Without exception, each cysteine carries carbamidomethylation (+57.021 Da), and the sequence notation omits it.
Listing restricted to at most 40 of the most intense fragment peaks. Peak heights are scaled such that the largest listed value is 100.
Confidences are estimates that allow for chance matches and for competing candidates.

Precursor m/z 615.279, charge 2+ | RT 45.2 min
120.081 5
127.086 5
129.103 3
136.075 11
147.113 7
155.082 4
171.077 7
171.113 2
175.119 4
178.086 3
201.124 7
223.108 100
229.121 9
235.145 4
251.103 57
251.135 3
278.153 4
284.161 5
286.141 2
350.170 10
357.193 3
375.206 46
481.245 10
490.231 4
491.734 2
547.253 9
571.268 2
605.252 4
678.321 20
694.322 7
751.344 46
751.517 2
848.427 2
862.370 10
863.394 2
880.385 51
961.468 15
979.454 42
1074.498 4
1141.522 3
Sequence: SYVEGFGDPMK (0.99)
Modifications: none
Elemental formula: C55H80N12O18S
Bond coverage: 9 of 10
Source protein: Tenascin-N (Tnn, D3ZK14)
Location: 1391-1401
Organism: Rattus norvegicus
Measured neutral mass: 1228.543 Da
Residues whose order the peaks leave open: S1-Y2
What each peak is:
- immonium F, 120.081
- y1-H2O, 129.103
- immonium Y, 136.075
- y1, 147.113
- a2, 223.108
- b2, 251.103
- y2, 278.153
- internal VEG, 286.141
- b3, 350.170
- y3-H2O, 357.193
- y3, 375.206
- y4, 490.231
- y5, 547.253
- y6, 694.322
- y7, 751.344
- y8-H2O, 862.370
- y8, 880.385
- y9, 979.454

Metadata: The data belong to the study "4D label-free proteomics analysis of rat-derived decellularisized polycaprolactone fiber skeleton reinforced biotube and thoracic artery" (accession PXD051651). The sample originates from Rattus norvegicus. Conditions of this sample: material: decellularized polycaprolactone fiber reinforced biotube. Proteins were subjected to digestion with trypsin. Recorded with HCD fragmentation (instrument: Orbitrap Fusion).